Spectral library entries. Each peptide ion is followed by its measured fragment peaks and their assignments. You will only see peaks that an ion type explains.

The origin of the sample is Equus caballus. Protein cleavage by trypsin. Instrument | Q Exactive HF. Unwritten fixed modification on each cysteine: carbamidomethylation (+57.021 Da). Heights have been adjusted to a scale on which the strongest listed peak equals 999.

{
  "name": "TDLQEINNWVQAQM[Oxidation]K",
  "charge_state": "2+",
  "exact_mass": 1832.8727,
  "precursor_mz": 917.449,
  "ms2": {"147.113": [216, "y1"], "189.087": [182, "a2"], "217.082": [999, "b2"], "230.150": [236, "y2-CH4SO"], "294.149": [798, "y2"], "330.167": [242, "b3"], "404.196": [214, "y3-H2O"], "415.170": [193, "internal-NNW"], "422.206": [305, "y3"], "429.247": [369, "y4-CH4SO"], "485.249": [601, "internal-WVQA"], "493.244": [661, "y4"], "557.303": [331, "y5-CH4SO"], "587.267": [320, "b5"], "604.280": [304, "y5-NH3"], "621.303": [403, "y5"], "656.371": [709, "y6-CH4SO"], "1020.499": [259, "y8"], "1070.538": [283, "y9-CH4SO"], "1247.625": [213, "y10"]}
}
Probability: 99%

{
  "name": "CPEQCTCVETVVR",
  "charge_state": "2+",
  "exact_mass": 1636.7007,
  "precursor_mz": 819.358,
  "ms2": {"133.043": [290, "a1"], "175.119": [814, "y1"], "355.161": [190, "internal-PEQ"], "373.257": [159, "y3"], "387.133": [999, "b3"], "474.303": [259, "y4"], "603.347": [352, "y5"], "658.195": [186, "b5-NH3"], "702.417": [208, "y6"], "862.445": [333, "y7"], "963.495": [221, "y8"], "1123.520": [317, "y9"], "1124.525": [386, "y9+i"], "1234.556": [238, "y10-NH3"], "1251.577": [333, "y10"], "1380.621": [357, "y11"]}
}
Probability: 99%

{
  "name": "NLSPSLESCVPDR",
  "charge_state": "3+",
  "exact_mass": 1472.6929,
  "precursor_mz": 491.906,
  "ms2": {"133.043": [148, "imm C(cam)"], "157.097": [181, "internal-SP-CO"], "158.093": [59, "y1-NH3"], "167.082": [177, "internal-SP-H2O"], "173.129": [38, "internal-LS-CO"], "175.119": [830, "y1"], "183.113": [146, "internal-LS-H2O"], "185.093": [306, "internal-SP"], "200.140": [577, "a2"], "201.124": [34, "internal-LS"], "211.108": [230, "b2-NH3"], "213.088": [45, "internal-PD"], "228.135": [417, "b2"], "243.134": [36, "internal-LE"], "248.070": [119, "internal-SC"], "254.114": [133, "internal-SPS-H2O"], "272.124": [47, "internal-SPS"], "273.120": [52, "y2-NH3"], "297.156": [36, "b3-H2O"], "298.140": [31, "b3-NH3"], "315.167": [65, "b3"], "370.173": [336, "y3-NH3"], "387.199": [999, "y3"], "427.218": [56, "internal-PSLE"], "486.266": [333, "y4"], "646.298": [221, "y5"], "733.331": [434, "y6"], "741.381": [39, "b7"], "844.356": [60, "y7-H2O"], "862.372": [62, "y7"]}
}
Probability: 99%